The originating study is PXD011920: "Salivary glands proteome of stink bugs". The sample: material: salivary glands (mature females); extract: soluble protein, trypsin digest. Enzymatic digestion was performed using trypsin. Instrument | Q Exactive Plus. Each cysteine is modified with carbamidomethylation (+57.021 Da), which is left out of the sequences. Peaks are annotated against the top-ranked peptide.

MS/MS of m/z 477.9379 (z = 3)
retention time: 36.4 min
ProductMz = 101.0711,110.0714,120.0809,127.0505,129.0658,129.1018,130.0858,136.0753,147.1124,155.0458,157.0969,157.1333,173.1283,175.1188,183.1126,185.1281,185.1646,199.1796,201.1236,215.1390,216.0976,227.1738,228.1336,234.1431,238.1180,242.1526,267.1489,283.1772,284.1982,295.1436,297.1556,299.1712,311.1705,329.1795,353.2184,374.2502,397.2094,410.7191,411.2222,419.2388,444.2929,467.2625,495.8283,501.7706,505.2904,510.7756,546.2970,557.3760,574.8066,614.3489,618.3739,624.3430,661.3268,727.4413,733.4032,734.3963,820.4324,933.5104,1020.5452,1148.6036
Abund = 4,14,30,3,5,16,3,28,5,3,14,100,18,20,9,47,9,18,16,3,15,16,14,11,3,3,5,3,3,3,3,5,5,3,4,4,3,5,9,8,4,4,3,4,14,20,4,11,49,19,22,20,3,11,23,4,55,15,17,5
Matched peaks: 175.1188 = y1 +R, 374.2502 = y3 +AK, 505.2904 = y4 +M, 618.3739 = y5 +I, 733.4032 = y6 +D, 820.4324 = y7 +S, 410.7191 = y7²⁺, 933.5104 = y8 +L, 467.2625 = y8²⁺, 1020.5452 = y9 +S, 510.7756 = y9²⁺, 546.2970 = y10²⁺ +A, 1148.6036 = y11 +G, 574.8066 = y11²⁺, 624.3430 = y12²⁺ +V, 185.1281 = b2 +AI, 284.1982 = b3 +V, 501.7706 = y9-H2O²⁺, 157.1333 = a2, 101.0711 = internal GA-CO, 129.0658 = internal GA, 129.1018 = internal VG-CO, 157.0969 = internal VG, 173.1283 = internal SL-CO, 183.1126 = internal SL-H2O, 201.1236 = internal SL, 216.0976 = internal GAS, 228.1336 = internal VGA, 329.1795 = internal GASL
Candidate peptides:
1) AIVGASLSDIMAKR (confidence 99%)
PTMs: none; Monoisotopic mass: 1430.7915 Da; Bonds covered: 11 of 13; Observed mass: 1430.792 Da; Order taken from the database: A1-I2, A12-K13